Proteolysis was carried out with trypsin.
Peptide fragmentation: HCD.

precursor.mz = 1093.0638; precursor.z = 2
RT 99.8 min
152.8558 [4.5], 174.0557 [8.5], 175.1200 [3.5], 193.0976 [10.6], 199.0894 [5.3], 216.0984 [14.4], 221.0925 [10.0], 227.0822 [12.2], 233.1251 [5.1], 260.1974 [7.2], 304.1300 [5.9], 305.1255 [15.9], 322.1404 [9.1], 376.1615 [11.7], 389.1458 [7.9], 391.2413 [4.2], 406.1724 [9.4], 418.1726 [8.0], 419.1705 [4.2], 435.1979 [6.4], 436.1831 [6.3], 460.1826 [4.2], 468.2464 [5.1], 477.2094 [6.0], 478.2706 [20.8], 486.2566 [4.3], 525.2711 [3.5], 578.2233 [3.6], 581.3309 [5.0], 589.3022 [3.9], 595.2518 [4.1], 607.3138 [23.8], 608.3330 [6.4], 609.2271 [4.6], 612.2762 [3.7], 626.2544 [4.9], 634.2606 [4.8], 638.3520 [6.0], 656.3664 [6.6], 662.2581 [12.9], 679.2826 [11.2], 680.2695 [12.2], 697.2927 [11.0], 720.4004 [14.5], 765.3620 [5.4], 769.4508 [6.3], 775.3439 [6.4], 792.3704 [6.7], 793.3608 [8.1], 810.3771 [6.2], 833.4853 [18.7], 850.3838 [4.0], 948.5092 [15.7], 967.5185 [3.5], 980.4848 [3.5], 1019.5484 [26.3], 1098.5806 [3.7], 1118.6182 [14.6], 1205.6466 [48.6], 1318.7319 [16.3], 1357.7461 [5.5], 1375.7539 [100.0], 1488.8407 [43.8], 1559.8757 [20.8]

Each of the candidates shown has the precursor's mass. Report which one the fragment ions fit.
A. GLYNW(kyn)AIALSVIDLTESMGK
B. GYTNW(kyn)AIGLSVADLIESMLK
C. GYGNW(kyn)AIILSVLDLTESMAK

B, i.e. GYTNW(kyn)AIGLSVADLIESMLK. The counts of b and y ions that match are 0 for A, 21 for B and 1 for C.

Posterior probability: 0.90
Annotated peaks: 193.0976 -> a2 | 216.0984 -> int. TN | 221.0925 -> b2 | 260.1974 -> y2 | 304.1300 -> b3-H2O | 305.1255 -> int. NW(kyn) | 322.1404 -> b3 | 376.1615 -> int. NW(kyn)A | 391.2413 -> y3 | 406.1724 -> int. TNW(kyn) | 418.1726 -> b4-H2O | 436.1831 -> b4 | 477.2094 -> int. TNW(kyn)A | 478.2706 -> y4 | 589.3022 -> y5-H2O | 607.3138 -> y5 | 609.2271 -> b5-NH3 | 626.2544 -> b5 | 679.2826 -> b6-H2O | 680.2695 -> b6-NH3 | 697.2927 -> b6 | 720.4004 -> y6 | 792.3704 -> b7-H2O | 793.3608 -> b7-NH3 | 810.3771 -> b7 | 833.4853 -> y7 | 948.5092 -> y8 | 980.4848 -> b9 | 1019.5484 -> y9 | 1118.6182 -> y10 | 1205.6466 -> y11 | 1318.7319 -> y12 | 1357.7461 -> y13-H2O | 1375.7539 -> y13 | 1488.8407 -> y14 | 1559.8757 -> y15